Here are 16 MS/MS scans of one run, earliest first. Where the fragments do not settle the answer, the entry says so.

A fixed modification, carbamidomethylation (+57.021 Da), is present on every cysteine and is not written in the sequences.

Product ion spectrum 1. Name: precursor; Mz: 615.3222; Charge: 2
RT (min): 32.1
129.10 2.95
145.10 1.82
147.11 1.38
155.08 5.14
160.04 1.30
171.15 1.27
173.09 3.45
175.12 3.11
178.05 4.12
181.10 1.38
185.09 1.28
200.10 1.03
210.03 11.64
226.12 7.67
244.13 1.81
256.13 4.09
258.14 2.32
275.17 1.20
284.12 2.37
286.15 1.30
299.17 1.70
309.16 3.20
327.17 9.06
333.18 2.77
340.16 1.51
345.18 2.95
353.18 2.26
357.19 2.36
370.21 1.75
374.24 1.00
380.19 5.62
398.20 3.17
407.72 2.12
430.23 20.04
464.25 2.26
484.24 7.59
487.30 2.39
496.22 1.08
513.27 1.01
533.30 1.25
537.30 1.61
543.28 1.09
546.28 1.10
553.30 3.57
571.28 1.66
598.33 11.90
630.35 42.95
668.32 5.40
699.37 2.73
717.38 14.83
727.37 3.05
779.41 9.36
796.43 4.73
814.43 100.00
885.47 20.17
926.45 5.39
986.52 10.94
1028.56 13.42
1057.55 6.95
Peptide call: ATATAPSPSLADK
Probability: 99%
Competing matches: none in contention
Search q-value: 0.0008 | Protein's organism: Chlamydomonas reinhardtii | Precursor neutral mass: 1228.630 Da | Specificity: one end was not made by the enzyme
Matched peaks: 814.43 is y8, 630.35 is y6, 885.47 is y9, 717.38 is y7, 986.52 is y10, 327.17 is b4-H2O, 226.12 is b3-H2O, 484.24 is int. PSLAD, 1057.55 is y11, 155.08 is b2-H2O, 796.43 is y8-H2O, 256.13 is int. APS, 553.30 is int. PSPSLA, 173.09 is b2, 398.20 is b5-H2O, 345.18 is b4, 129.10 is y1-H2O, 333.18 is y3, 699.37 is y7-H2O, 353.18 is int. APSP, 407.72 is y8++, 145.10 is a2, 244.13 is b3, 147.11 is y1, 185.09 is int. PS, 533.30 is y5, 513.27 is b6

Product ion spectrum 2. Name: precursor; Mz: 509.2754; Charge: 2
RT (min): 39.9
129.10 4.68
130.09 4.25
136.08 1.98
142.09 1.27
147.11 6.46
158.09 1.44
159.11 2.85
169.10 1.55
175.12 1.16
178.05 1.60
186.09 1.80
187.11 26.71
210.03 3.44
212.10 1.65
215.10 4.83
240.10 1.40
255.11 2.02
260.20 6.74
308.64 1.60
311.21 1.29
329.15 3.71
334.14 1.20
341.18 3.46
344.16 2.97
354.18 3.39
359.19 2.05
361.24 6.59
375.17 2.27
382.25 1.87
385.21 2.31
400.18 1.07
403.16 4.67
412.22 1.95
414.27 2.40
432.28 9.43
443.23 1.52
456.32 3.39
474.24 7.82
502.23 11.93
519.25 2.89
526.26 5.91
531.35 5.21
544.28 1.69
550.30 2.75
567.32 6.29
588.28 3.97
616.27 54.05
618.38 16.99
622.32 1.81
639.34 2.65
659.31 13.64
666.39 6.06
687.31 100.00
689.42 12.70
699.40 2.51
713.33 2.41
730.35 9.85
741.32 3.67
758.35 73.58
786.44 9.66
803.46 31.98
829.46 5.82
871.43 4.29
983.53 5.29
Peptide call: [Delta:H(2)C(2)]-MGSSGVAAALK
Probability: 55%
Competing matches: none in contention
Precursor neutral mass: 1016.536 Da
Matched peaks: 687.31 is b8, 758.35 is b9, 616.27 is b7, 803.46 is y9, 659.31 is a8, 730.35 is a9, 786.44 is y9-NH3, 260.20 is y2, 147.11 is y1, 129.10 is y1-H2O, 871.43 is b10, 130.09 is y1-NH3, 588.28 is a7, 699.40 is y8-NH3

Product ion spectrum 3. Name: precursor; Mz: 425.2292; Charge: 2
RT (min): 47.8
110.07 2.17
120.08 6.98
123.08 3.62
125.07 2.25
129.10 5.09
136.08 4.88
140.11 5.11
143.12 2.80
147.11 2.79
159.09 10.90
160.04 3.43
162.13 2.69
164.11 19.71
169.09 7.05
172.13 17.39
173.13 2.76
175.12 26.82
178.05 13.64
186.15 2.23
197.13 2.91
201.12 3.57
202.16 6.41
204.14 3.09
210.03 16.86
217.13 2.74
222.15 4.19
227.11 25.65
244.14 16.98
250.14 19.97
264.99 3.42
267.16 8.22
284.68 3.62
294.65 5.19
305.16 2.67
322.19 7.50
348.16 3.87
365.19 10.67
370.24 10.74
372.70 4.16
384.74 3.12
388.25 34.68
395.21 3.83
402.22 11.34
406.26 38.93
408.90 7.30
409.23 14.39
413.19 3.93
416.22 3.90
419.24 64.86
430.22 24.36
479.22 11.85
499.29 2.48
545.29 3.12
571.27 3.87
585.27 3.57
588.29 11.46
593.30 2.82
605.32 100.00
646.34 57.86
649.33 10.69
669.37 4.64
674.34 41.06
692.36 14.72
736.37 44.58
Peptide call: ISGINW[Dioxidation]K
Probability: 40%
Competing matches: none in contention
Precursor neutral mass: 848.444 Da
Matched peaks: 736.37 is y6, 479.22 is y3, 159.09 is Imm-W, 649.33 is y5, 365.19 is y2, 129.10 is y1-H2O, 416.22 is precursor-H2O++, 348.16 is y2-NH3, 201.12 is b2, 147.11 is y1, 173.13 is a2

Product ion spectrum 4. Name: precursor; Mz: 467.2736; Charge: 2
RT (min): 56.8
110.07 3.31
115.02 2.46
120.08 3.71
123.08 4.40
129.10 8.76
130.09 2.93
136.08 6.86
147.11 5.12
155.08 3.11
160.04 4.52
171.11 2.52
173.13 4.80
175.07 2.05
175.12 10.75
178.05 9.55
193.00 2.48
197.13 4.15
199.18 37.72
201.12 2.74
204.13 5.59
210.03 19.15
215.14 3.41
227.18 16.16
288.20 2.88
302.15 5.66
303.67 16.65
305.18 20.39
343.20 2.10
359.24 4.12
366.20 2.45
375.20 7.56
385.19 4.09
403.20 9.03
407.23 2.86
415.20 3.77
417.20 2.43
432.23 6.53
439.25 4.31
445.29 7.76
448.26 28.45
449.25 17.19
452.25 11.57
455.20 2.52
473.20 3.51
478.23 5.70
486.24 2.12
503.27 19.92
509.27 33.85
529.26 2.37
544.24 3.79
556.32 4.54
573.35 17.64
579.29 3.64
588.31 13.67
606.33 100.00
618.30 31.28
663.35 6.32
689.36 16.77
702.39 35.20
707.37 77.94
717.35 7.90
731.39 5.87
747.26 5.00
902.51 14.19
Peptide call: LITPGFTGK
Probability: 99%
Competing matches: none in contention
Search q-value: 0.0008 | Protein's organism: Chlamydomonas reinhardtii | Precursor neutral mass: 932.533 Da | Specificity: one end was not made by the enzyme
Matched peaks: 606.33 is y6, 707.37 is y7, 199.18 is a2, 509.27 is y5, 305.18 is y3, 689.36 is y7-H2O, 303.67 is y6++, 227.18 is b2, 588.31 is y6-H2O, 452.25 is y4, 403.20 is int. TPGF, 129.10 is y1-H2O, 302.15 is int. PGF, 204.13 is y2, 147.11 is y1, 197.13 is int. IT-H2O, 120.08 is Imm-F, 215.14 is int. IT, 155.08 is int. PG, 130.09 is y1-NH3

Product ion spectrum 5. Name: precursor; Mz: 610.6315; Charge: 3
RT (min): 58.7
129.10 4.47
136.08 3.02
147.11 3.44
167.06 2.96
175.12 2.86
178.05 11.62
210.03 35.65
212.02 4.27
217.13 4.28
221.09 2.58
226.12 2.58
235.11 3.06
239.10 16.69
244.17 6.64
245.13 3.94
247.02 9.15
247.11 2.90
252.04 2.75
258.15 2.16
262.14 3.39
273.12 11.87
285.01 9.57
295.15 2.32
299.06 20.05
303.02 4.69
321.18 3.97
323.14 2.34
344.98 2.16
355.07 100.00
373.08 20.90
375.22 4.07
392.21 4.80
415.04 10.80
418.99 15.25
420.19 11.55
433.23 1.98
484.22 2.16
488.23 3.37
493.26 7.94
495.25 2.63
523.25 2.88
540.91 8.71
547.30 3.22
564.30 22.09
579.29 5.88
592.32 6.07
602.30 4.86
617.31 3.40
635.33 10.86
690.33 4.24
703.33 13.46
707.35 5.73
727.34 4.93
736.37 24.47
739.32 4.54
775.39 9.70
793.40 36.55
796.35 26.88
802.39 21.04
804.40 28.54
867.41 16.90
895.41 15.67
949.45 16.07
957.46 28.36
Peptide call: SGITTAADGVAAGTAATASSK + a sodium ion in place of a proton (+21.982 Da) (site open)
Probability: 90%
Competing matches: none in contention
Protein's organism: Chlamydomonas reinhardtii | Precursor neutral mass: 1828.873 Da
Matched peaks: 793.40 is y9, 796.35 is b9, 736.37 is y8, 564.30 is y6, 867.41 is a10, 895.41 is b10, 635.33 is y7, 775.39 is y9-H2O, 493.26 is y5, 727.34 is y17-H2O++, 392.21 is y4, 739.32 is b8, 129.10 is y1-H2O, 321.18 is y3, 147.11 is y1, 258.15 is b3

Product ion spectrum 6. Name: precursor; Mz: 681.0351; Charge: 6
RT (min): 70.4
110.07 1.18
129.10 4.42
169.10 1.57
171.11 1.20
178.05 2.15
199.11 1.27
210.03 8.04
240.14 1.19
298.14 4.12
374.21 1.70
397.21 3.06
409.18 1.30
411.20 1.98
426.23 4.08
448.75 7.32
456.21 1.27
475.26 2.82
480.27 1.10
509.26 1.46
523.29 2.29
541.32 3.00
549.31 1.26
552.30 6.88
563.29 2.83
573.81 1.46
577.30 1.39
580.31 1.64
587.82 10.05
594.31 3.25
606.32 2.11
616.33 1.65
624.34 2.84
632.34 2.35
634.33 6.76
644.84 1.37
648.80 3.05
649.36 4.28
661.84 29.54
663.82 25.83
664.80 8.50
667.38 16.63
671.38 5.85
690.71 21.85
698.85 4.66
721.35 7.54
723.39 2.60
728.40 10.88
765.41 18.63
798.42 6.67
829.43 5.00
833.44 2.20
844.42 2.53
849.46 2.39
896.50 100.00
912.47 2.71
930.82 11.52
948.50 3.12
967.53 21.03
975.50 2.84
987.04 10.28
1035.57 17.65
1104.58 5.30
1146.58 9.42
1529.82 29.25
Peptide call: unidentified
Precursor neutral mass: 4080.167 Da

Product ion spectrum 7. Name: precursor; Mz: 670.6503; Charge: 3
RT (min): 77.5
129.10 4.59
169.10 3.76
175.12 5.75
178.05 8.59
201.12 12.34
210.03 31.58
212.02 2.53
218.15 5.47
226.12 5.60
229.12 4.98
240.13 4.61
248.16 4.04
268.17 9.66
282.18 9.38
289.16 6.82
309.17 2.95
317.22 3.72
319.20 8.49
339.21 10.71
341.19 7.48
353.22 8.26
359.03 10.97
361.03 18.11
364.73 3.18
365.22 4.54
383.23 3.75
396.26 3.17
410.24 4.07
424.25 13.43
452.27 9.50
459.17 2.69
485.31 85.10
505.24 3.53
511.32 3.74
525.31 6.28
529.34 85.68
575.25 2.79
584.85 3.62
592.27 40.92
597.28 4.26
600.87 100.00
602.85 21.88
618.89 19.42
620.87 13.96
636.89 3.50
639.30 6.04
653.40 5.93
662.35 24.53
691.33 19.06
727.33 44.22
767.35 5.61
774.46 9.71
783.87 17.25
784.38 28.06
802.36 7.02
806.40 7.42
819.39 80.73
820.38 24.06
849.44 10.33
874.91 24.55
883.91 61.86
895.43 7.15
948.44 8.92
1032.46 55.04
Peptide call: none found
Precursor neutral mass: 2008.929 Da

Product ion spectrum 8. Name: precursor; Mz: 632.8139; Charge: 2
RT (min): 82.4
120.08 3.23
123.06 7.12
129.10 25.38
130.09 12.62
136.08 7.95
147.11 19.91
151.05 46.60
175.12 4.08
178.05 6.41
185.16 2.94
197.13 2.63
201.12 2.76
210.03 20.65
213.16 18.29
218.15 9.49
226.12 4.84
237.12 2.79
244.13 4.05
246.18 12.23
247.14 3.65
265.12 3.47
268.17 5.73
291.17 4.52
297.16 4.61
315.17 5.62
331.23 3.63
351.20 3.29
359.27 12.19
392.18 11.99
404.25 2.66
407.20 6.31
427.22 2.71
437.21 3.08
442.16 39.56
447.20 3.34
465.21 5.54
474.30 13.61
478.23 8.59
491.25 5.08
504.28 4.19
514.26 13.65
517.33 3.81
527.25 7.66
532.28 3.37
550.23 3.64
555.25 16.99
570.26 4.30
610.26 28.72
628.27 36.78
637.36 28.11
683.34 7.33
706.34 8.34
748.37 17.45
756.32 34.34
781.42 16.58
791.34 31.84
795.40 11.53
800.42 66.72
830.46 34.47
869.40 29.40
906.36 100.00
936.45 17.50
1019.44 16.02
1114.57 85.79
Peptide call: unidentified
Precursor neutral mass: 1263.613 Da

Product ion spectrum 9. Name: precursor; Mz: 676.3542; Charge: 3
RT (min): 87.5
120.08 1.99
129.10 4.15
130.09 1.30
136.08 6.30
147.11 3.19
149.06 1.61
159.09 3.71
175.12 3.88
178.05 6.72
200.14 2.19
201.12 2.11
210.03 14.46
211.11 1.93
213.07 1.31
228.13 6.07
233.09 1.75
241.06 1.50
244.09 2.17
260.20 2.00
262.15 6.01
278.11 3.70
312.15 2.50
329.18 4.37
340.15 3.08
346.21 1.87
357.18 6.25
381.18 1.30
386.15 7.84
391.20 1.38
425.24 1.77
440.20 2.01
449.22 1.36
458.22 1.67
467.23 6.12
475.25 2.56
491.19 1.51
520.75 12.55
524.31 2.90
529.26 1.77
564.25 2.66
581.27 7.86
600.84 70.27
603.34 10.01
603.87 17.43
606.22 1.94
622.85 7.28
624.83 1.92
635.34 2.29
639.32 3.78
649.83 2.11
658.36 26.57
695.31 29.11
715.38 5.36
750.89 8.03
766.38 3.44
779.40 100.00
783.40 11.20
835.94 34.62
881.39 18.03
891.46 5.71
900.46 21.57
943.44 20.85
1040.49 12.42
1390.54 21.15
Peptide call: LNELGGQN[Deamidated]GIGRVDLVESR
Probability: 98%
Competing matches: none in contention
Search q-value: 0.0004 | Protein's organism: Chlamydomonas reinhardtii | Precursor neutral mass: 2026.041 Da
Matched peaks: 779.40 is y15++, 600.84 is y11++, 835.94 is y16++, 658.36 is y12++, 900.46 is y17++, 603.34 is y5, 750.89 is y14++, 357.18 is b3, 228.13 is b2, 262.15 is y2, 891.46 is y17-H2O++, 329.18 is a3, 175.12 is y1, 340.15 is b3-NH3, 200.14 is a2, 244.09 is int. NE, 649.83 is y12-NH3++, 211.11 is b2-NH3, 391.20 is y3

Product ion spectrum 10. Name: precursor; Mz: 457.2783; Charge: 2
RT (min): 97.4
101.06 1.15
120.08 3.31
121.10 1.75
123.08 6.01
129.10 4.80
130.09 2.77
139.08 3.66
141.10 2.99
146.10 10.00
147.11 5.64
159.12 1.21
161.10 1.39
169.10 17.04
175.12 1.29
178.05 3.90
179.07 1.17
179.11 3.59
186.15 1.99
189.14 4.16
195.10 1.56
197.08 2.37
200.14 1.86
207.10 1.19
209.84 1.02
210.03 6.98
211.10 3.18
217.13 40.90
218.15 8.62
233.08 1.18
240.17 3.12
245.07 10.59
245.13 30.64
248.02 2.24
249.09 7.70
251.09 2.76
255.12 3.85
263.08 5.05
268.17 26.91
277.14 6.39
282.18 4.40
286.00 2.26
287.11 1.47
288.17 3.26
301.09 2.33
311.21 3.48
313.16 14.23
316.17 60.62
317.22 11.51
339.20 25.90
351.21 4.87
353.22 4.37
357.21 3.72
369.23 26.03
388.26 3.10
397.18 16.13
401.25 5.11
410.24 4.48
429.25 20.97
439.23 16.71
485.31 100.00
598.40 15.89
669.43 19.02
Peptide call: [Delta:H(2)C(2)]-FAAIPAVAK
Probability: 90%
Competing matches: none in contention
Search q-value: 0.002 | Protein's organism: Chlamydomonas reinhardtii | Precursor neutral mass: 912.542 Da
Matched peaks: 485.31 is y5, 316.17 is b3, 217.13 is a2, 245.13 is b2, 268.17 is int. PAV, 339.20 is int. PAVA, 429.25 is b4, 669.43 is y7, 169.10 is int. PA, 598.40 is y6, 317.22 is y3, 146.10 is a1, 218.15 is y2, 147.11 is y1, 401.25 is a4, 129.10 is y1-H2O, 282.18 is int. AIP, 353.22 is int. AAIP, 120.08 is Imm-F, 288.17 is a3, 388.26 is y4, 141.10 is int. PA-CO, 130.09 is y1-NH3, 200.14 is y2-H2O

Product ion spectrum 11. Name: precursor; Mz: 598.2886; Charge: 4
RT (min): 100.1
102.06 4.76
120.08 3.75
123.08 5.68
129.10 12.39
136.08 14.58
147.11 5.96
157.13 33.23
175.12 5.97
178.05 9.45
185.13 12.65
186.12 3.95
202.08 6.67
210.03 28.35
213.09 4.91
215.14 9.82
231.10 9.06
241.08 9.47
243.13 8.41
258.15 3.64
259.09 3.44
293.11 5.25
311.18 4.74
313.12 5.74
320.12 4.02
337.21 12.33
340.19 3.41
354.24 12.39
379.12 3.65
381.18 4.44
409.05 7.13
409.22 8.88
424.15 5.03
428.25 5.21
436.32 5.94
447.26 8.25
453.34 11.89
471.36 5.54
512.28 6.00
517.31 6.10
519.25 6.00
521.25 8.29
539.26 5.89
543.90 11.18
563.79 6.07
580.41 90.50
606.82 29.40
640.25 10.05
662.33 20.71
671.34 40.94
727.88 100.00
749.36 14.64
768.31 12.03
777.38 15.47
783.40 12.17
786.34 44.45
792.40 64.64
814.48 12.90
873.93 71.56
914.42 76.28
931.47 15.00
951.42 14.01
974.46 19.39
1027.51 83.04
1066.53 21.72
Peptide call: ALEESNYELEGKIKEW[Dioxidation]YEK
Probability: 85%
Competing matches: none in contention
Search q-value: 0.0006 | Protein's organism: Homo sapiens | Precursor neutral mass: 2389.125 Da
Matched peaks: 727.88 is y11++, 1027.51 is y7, 914.42 is y6, 873.93 is y13++, 792.40 is y12++, 786.34 is y5, 671.34 is y10++, 157.13 is a2, 606.82 is y9++, 662.33 is y10-H2O++, 974.46 is y15++, 136.08 is Imm-Y, 185.13 is b2, 129.10 is y1-H2O, 783.40 is y12-H2O++, 768.31 is y5-H2O, 640.25 is y4-NH3, 215.14 is int. LE-CO, 241.08 is int. EE-H2O, 231.10 is int. EE-CO, 243.13 is int. LE, 202.08 is int. SN, 147.11 is y1, 293.11 is int. YE, 428.25 is int. LEGK, 102.06 is Imm-E, 186.12 is int. GK, 258.15 is y2-H2O, 259.09 is int. EE

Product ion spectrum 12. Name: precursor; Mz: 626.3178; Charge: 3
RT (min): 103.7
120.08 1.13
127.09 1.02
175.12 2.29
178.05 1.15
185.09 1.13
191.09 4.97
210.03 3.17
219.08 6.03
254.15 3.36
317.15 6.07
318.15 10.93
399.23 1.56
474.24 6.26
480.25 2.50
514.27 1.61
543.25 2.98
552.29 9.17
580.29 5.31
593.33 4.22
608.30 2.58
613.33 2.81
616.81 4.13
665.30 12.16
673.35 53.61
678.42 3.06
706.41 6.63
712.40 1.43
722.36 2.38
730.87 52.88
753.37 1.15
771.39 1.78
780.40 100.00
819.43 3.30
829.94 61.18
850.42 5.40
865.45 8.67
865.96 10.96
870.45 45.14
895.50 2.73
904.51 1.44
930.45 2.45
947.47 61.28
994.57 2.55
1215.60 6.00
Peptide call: M[Oxidation]AVVDLERPPAW[Dioxidation]FAAR
Probability: 85%
Competing matches: none in contention
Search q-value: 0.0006 | Protein's organism: Chlamydomonas reinhardtii | Precursor neutral mass: 1875.932 Da
Matched peaks: 780.40 is y13++, 947.47 is y8, 829.94 is y14++, 673.35 is y11++, 730.87 is y12++, 665.30 is y5-NH3, 865.96 is y15++ isotope, 318.15 is b3, 552.29 is y9++, 865.45 is y15++, 474.24 is y8++, 219.08 is b2, 1215.60 is y10-NH3, 850.42 is y7, 191.09 is a2, 616.81 is y10++, 254.15 is b3-CH4SO, 608.30 is y10-NH3++, 930.45 is y8-NH3, 175.12 is y1, 514.27 is b9++, 399.23 is int. LER, 753.37 is y6, 120.08 is Imm-F

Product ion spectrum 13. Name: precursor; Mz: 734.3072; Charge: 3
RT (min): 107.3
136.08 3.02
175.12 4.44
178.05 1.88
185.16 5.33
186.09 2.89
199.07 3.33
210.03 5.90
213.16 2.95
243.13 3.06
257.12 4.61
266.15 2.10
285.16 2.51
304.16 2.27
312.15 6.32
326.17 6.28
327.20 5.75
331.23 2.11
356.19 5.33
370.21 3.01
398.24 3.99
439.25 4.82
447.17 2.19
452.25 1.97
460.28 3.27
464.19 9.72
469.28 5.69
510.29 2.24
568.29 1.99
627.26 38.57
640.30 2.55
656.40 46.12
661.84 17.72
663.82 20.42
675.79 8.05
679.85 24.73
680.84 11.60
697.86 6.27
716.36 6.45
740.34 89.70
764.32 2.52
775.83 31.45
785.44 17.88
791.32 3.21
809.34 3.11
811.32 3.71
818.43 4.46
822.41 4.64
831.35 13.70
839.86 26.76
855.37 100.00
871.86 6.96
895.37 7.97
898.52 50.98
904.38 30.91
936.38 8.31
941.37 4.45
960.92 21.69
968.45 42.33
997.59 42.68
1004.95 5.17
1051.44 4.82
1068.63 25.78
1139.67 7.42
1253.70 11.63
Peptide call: ESLEQAEYNM[Oxidation]LDLYCER and a sodium ion in place of a proton (+21.982 Da), position not fixed by the fragments
Probability: 90%
Competing matches: none in contention
Protein's organism: Chlamydomonas reinhardtii | Precursor neutral mass: 2199.900 Da
Matched peaks: 855.37 is y6, 740.34 is y5, 968.45 is y7, 627.26 is y4, 904.38 is y14-CH4SO++, 839.86 is y13-CH4SO++, 464.19 is y3, 936.38 is y14++, 871.86 is y13++, 312.15 is b3-H2O, 175.12 is y1, 199.07 is b2-H2O, 791.32 is b7-H2O, 809.34 is b7, 136.08 is Imm-Y, 304.16 is y2, 447.17 is y3-NH3

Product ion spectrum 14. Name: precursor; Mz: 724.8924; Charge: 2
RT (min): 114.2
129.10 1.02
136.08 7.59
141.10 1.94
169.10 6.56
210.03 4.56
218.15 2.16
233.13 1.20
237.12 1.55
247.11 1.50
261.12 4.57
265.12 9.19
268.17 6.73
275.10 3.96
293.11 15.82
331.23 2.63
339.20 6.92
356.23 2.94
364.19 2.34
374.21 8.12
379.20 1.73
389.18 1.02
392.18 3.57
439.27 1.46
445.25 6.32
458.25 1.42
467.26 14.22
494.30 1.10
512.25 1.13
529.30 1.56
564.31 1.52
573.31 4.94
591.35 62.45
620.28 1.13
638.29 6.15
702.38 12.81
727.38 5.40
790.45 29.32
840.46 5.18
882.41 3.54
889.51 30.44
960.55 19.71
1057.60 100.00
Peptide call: [Formyl]-TYVPAVAQPYIAK
Probability: 75%
Competing matches: T[Formyl]YVPAVAQPYIAK (10%)
Same sequence; the site is what is uncertain.
Protein's organism: Chlamydomonas reinhardtii | Precursor neutral mass: 1447.770 Da
Matched peaks, assuming the first: 1057.60 is y10, 591.35 is y5, 889.51 is y8, 790.45 is y7, 960.55 is y9, 293.11 is b2, 467.26 is int. PAVAQ, 702.38 is y6-NH3, 265.12 is a2, 374.21 is int. PYI, 136.08 is Imm-Y, 339.20 is int. PAVA, 268.17 is int. VPA, 169.10 is int. PA, 445.25 is int. PYIA, 261.12 is int. PY, 275.10 is b2-H2O, 392.18 is b3, 331.23 is y3, 364.19 is a3, 218.15 is y2, 141.10 is int. PA-CO, 529.30 is y10++, 564.31 is int. PAVAQP, 233.13 is int. PY-CO, 494.30 is y4, 389.18 is int. QPY, 129.10 is y1-H2O

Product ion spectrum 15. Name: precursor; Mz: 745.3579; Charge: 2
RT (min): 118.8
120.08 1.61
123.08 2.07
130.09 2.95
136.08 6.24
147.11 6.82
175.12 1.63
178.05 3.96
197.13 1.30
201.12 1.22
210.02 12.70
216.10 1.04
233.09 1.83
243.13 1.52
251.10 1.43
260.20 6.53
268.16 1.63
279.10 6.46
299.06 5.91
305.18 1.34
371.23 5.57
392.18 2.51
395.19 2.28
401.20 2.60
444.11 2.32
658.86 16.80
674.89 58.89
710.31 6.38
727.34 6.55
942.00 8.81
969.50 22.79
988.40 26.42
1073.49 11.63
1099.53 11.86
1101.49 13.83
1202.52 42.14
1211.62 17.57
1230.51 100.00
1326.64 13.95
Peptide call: YDLENSPFIELK plus a sodium ion in place of a proton (+21.982 Da), site not determined
Probability: 90%
Competing matches: none in contention
Protein's organism: Chlamydomonas reinhardtii | Precursor neutral mass: 1488.701 Da
Matched peaks: 1230.51 is b10, 1202.52 is a10, 988.40 is b8, 1211.62 is y10, 1326.64 is y11, 1101.49 is b9, 1073.49 is a9, 147.11 is y1, 260.20 is y2, 279.10 is b2, 136.08 is Imm-Y, 371.23 is y3-H2O, 130.09 is y1-NH3, 392.18 is b3, 120.08 is Imm-F, 243.13 is int. IE, 251.10 is a2

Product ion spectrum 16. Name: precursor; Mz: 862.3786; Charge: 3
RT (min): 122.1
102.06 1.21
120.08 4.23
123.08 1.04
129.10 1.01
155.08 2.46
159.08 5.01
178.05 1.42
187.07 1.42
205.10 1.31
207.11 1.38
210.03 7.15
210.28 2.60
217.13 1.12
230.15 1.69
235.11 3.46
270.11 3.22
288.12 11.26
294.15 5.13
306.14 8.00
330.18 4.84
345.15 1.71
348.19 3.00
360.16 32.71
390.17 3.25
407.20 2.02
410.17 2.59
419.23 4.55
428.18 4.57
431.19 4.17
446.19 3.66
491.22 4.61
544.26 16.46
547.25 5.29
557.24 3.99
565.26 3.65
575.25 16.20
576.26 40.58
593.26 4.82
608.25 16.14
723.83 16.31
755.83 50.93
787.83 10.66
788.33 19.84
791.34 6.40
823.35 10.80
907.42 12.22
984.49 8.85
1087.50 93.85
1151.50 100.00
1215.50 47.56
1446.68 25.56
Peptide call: TGETGFLSFAPFDPMGM[Dioxidation]KSEEM[Oxidation]K
Probability: 15%
Competing matches: TGETGFLSFAPFDPM[Dioxidation]GM[Oxidation]KSEEMK (15%); TGETGFLSFAPFDPM[Dioxidation]GMKSEEM[Oxidation]K (10%)
Same sequence; the site is what is uncertain.
Precursor neutral mass: 2584.114 Da
Matched peaks, assuming the first: 1151.50 is y10-CH4SO, 755.83 is y13-CH4SO++, 1215.50 is y10, 576.26 is y10-CH4SO++, 360.16 is int. PFD, 788.33 is y13++ isotope, 575.25 is b6-H2O, 608.25 is y10++, 288.12 is b3, 823.35 is y14++, 787.83 is y13++, 306.14 is int. TGF, 791.34 is y14-CH4SO++, 294.15 is y2, 159.08 is b2, 330.18 is int. FLS-H2O, 593.26 is b6, 428.18 is b5-H2O, 419.23 is int. TGFL, 120.08 is Imm-F, 431.19 is int. APFD, 446.19 is b5, 565.26 is a6, 270.11 is b3-H2O, 348.19 is int. FLS, 230.15 is y2-CH4SO, 102.06 is Imm-E, 129.10 is y1-H2O

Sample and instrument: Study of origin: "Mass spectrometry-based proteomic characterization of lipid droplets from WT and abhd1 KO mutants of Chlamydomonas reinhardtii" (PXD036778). Source species: Chlamydomonas reinhardtii. The proteins had been digested by trypsin. Measurements were performed with Q Exactive HF as the instrument.